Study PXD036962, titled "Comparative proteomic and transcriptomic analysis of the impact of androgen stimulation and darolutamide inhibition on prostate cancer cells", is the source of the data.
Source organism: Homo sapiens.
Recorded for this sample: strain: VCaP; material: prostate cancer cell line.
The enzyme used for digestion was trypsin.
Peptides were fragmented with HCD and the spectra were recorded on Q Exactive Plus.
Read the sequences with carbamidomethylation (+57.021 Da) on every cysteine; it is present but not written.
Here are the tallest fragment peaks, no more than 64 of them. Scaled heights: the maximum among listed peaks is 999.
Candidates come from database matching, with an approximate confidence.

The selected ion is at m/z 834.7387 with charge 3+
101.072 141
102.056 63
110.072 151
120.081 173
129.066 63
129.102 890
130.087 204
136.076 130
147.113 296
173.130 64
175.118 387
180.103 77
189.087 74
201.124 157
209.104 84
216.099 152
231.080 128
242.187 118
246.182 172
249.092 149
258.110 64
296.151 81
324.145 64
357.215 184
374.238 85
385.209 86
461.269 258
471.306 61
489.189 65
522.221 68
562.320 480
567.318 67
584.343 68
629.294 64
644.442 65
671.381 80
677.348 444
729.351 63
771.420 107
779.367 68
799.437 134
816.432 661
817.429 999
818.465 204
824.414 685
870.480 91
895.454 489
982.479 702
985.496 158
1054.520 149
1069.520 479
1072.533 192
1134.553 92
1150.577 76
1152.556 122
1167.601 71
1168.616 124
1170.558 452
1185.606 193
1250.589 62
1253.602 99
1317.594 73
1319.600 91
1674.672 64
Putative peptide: LKDLNSQADSLM[Oxidation]TSSAFDTSQVK - confident, 99%
Mods: oxidation on M12
Calculated mass: 2501.1955 Da
Precursor error: -0.5 ppm
Matched intensity: 67%
Bonds covered: 20 of 22
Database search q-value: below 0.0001
Taxon: Homo sapiens
Residues whose order the peaks leave open: L1-K2, L4-N5
Ions assigned: immonium Q (101.072); immonium F (120.081); y1-H2O (129.102); y1-NH3 (130.087); y1 (147.113); int. SL-CO (173.130); int. TS (189.087); int. SL (201.124); int. SQ (216.099); int. M[Oxidation]T-H2O (231.080); b2 (242.187); y2 (246.182); int. M[Oxidation]T (249.092); b3 (357.215); y3 (374.238); y4 (461.269); y5 (562.320); b5-NH3 (567.318); b5 (584.343); b6 (671.381); y6 (677.348); b7 (799.437); y7 (824.414); b8 (870.480); y8 (895.454); y9 (982.479); b9 (985.496); b10-H2O (1054.520); y10 (1069.520); b10 (1072.533); y11-H2O (1152.556); b11-H2O (1167.601); y11 (1170.558); b11 (1185.606); y12-CH4SO (1253.602); y12 (1317.594)